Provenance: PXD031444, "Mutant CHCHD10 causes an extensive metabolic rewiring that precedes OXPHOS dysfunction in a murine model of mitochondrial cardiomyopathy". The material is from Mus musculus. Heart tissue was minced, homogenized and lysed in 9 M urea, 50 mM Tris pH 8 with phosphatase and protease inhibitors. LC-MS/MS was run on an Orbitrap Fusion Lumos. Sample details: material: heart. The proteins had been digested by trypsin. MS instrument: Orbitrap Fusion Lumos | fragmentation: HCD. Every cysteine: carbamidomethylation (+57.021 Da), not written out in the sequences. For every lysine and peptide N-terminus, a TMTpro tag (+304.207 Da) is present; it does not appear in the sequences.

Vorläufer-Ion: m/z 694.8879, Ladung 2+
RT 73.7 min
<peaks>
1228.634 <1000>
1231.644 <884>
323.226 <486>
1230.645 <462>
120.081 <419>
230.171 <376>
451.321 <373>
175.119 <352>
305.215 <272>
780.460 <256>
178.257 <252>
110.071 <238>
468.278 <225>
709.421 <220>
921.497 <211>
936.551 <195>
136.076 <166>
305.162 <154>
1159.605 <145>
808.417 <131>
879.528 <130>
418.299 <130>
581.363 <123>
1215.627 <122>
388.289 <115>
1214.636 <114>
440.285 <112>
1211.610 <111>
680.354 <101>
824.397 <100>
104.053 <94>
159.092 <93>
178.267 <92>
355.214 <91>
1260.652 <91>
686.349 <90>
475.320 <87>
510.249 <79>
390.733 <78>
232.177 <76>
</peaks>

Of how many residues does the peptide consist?
9 amino acid residues.

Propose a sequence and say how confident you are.
YLQAVGMFR
Match confidence: 99%

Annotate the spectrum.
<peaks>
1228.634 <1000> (?)
1231.644 <884> (?)
323.226 <486> (?)
1230.645 <462> (?)
120.081 <419> (Imm-F)
230.171 <376> (?)
451.321 <373> (?)
175.119 <352> (y1)
305.215 <272> (intact tag)
780.460 <256> (b4)
178.257 <252> (?)
110.071 <238> (?)
468.278 <225> (b1)
709.421 <220> (b3)
921.497 <211> (y8)
936.551 <195> (b6)
136.076 <166> (Imm-Y)
305.162 <154> (y5(2+))
1159.605 <145> (?)
808.417 <131> (y7)
879.528 <130> (b5)
418.299 <130> (?)
581.363 <123> (b2)
1215.627 <122> (?)
388.289 <115> (?)
1214.636 <114> (?)
440.285 <112> (a1)
1211.610 <111> (?)
680.354 <101> (y6)
824.397 <100> (?)
104.053 <94> (Imm-M)
159.092 <93> (?)
178.267 <92> (?)
355.214 <91> (?)
1260.652 <91> (?)
686.349 <90> (?)
475.320 <87> (?)
510.249 <79> (y4)
390.733 <78> (?)
232.177 <76> (?)
</peaks>

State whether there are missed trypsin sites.
The peptide contains none.

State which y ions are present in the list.
y1, y4, y5, y6, y7 and y8.

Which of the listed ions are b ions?
b1, b2, b3, b4, b5 and b6.